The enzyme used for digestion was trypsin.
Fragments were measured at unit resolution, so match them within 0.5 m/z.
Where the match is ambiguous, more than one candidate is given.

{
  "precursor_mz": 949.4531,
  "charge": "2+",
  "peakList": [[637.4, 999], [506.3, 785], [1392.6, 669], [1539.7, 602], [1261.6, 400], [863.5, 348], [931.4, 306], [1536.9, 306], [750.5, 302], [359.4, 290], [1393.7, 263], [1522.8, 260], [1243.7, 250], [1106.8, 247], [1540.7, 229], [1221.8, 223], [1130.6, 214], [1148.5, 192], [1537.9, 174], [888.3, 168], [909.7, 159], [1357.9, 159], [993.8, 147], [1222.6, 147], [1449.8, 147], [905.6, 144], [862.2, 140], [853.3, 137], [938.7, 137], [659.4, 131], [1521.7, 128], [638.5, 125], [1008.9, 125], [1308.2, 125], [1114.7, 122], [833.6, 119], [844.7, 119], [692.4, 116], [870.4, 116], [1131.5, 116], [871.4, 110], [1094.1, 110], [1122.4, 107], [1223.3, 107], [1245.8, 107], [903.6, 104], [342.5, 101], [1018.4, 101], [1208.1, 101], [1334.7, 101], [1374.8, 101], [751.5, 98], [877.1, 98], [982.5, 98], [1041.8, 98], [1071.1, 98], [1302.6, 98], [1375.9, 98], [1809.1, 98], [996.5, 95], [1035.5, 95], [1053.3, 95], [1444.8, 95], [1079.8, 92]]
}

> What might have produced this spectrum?
M[+15.9949]TISDIDNELIMFPSR (almost certain, 99%)

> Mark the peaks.
359.4 -> y3; 506.3 -> y4; 637.4 -> y5; 638.5 -> y5 M+1; 659.4 -> b6-H2O; 750.5 -> y6; 751.5 -> y6 M+1; 863.5 -> y7; 888.3 -> b8-H2O; 1018.4 -> b9-NH3; 1035.5 -> b9; 1106.8 -> y9; 1130.6 -> b10-H2O; 1148.5 -> b10; 1221.8 -> y10; 1243.7 -> b11-H2O; 1261.6 -> b11; 1334.7 -> y11; 1374.8 -> b12-H2O; 1375.9 -> b12-H2O M+1; 1392.6 -> b12; 1393.7 -> b12 M+1; 1449.8 -> y12; 1521.7 -> b13-H2O; 1522.8 -> b13-NH3; 1536.9 -> y13; 1537.9 -> y13 M+1; 1539.7 -> b13; 1540.7 -> b13 M+1

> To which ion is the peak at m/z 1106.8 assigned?
You are looking at y9 at m/z 1106.8, which corresponds to the last 9 residues (NELIMFPSR), charge 1+.